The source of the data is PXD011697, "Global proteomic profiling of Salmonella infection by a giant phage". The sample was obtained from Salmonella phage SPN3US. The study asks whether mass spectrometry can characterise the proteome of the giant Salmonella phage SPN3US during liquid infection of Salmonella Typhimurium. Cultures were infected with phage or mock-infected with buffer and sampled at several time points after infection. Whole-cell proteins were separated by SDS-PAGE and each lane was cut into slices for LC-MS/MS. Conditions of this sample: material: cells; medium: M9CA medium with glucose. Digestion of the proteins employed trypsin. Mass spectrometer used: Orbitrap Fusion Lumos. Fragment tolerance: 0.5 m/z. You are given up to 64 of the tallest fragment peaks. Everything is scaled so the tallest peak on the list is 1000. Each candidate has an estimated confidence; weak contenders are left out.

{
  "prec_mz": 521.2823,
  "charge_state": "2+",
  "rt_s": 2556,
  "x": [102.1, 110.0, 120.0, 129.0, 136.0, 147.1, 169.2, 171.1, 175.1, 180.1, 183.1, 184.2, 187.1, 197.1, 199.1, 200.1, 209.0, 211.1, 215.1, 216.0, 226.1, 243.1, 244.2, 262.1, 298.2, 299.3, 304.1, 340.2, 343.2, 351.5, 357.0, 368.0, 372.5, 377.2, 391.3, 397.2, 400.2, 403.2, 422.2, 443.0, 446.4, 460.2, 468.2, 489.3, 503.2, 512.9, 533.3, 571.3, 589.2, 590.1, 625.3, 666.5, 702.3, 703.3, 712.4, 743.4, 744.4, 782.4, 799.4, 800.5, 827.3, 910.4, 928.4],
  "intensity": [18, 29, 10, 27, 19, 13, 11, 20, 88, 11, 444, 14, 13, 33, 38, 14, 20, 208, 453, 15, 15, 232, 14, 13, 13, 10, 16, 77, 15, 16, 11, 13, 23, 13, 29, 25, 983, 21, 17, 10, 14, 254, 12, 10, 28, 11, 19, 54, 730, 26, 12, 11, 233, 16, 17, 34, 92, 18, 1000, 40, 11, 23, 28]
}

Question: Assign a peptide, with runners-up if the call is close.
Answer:
  LEPIEGVER [0.99]

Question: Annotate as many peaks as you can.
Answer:
* 175.1 = y1
* 215.1 = a2
* 243.1 = b2
* 340.2 = b3
* 391.3 = y7-18^2
* 400.2 = y7^2
* 403.2 = y3
* 460.2 = y4
* 571.3 = y5-18
* 589.2 = y5
* 590.1 = y5 13C
* 702.3 = y6
* 703.3 = y6 13C
* 799.4 = y7
* 800.5 = y7 13C
* 910.4 = y8-18
* 928.4 = y8